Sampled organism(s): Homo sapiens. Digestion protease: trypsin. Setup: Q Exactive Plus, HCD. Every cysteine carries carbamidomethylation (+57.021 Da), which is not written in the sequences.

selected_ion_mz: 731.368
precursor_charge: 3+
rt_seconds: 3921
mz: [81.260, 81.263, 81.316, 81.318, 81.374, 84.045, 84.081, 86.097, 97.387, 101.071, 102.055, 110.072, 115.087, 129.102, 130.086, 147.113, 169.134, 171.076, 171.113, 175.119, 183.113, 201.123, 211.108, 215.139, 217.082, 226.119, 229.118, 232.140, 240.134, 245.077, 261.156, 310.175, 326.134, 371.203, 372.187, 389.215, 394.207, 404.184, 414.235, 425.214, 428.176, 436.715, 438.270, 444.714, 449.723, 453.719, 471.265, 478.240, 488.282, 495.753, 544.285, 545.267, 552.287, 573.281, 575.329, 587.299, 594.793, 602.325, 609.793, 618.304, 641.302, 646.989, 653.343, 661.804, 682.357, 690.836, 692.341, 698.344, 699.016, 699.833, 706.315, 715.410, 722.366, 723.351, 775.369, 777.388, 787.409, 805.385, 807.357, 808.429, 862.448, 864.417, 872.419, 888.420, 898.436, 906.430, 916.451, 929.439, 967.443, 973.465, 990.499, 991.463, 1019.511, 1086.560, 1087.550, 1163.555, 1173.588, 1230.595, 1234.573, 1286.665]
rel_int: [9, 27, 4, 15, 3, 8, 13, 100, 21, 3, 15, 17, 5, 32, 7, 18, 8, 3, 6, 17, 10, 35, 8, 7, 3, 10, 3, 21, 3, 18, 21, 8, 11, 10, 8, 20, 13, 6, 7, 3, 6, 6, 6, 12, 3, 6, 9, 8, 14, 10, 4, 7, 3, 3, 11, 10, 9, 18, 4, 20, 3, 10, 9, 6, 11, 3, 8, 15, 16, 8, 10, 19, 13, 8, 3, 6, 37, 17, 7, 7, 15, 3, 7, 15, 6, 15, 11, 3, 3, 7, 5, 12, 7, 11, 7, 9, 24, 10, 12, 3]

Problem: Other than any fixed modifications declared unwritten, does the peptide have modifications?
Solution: Nope.

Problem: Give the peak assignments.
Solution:
| m/z | ion |
|---|---|
| 147.113 | y1 |
| 310.175 | y2 |
| 438.270 | y3 |
| 575.329 | y4 |
| 787.409 | y6 |
| 394.207 | y6²⁺ |
| 916.451 | y7 |
| 1086.560 | y9 |
| 1173.588 | y10 |
| 587.299 | y10²⁺ |
| 1286.665 | y11 |
| 646.989 | y17³⁺ |
| 698.344 | y19³⁺ |
| 706.315 | b7 |
| 805.385 | b8 |
| 906.430 | b9 |
| 453.719 | b9²⁺ |
| 1019.511 | b10 |
| 129.102 | y1-H2O |
| 130.086 | y1-NH3 |
| 898.436 | y7-H2O |
| 449.723 | y7-H2O²⁺ |
| 888.420 | b9-H2O |
| 444.714 | b9-H2O²⁺ |
| 573.281 | b12-H2O²⁺ |
| 169.134 | a2 |
| 777.388 | a8 |
| 478.240 | internal-PDHK |
| 641.302 | internal-PDHKY |
| 84.045 | imm(E-H2O) |
| 84.081 | imm(K-NH3) |
| 86.097 | imm(L/I) |
| 102.055 | imm(E) |
| 110.072 | imm(H) |

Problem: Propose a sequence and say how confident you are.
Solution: VPGHEEGVTISGLEPDHKYK
Assignment confidence: near certain
Probable second peptide in the scan: EVDEQM[+15.9949]LNVQNK/2 at m/z 731.85, with b2 229.118, y2 261.156, y3 389.215, y4 488.282, y5 602.325, y6 715.410, y7 862.448, y8 990.499, y10 1234.573